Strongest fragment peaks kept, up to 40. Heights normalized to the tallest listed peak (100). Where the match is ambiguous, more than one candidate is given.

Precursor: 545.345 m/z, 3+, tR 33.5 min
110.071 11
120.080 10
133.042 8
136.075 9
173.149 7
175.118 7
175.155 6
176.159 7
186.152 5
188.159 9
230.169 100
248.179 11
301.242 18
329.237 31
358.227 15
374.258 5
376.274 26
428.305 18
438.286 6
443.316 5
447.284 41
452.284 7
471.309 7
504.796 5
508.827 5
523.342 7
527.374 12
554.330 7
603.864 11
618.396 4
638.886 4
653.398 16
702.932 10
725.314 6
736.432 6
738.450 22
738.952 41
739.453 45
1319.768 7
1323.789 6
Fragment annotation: y1 (376.27), y3^2 (447.28), y4^2 (504.80), y5^2 (554.33), y6^2 (603.86), y7^2 (653.40), b1 (329.24), b2 (428.31), b3 (527.37), a1 (301.24), imm. C(cam) (133.04), cleaved tag (230.17)
First choice: (+229.16)-VVVVDC(+57.02)K(+229.16)K(+229.16)
P(correct): 0.99
Modified residues: a TMT 6/10/11-plex tag on the N-terminus, carbamidomethylation on C6, a TMT 6/10/11-plex tag on K7 and a TMT 6/10/11-plex tag on K8; Theoretical neutral mass: 1633.0205 Da; Bond coverage: 6 of 7; Source protein: Mitochondrial import inner membrane translocase subunit TIM50 (Timm50, Q9D880); Taxon: Mus musculus; Order taken from the database: C6-K7

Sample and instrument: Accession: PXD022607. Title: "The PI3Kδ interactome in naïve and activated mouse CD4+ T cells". The sample was obtained from Mus musculus. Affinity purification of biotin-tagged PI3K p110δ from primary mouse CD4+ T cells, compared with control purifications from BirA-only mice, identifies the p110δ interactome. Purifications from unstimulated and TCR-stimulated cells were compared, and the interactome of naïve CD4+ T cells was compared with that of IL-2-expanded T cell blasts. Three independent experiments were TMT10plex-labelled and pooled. Conditions of this sample: material: CD4+ T cell blasts; extract: streptavidin affinity purification; mixed: p110δ-AviTag vs control pull-down, unstimulated vs TCR-stimulated. Proteins were subjected to digestion with trypsin. Instrument used: Q Exactive Plus. Fragmentation used: HCD.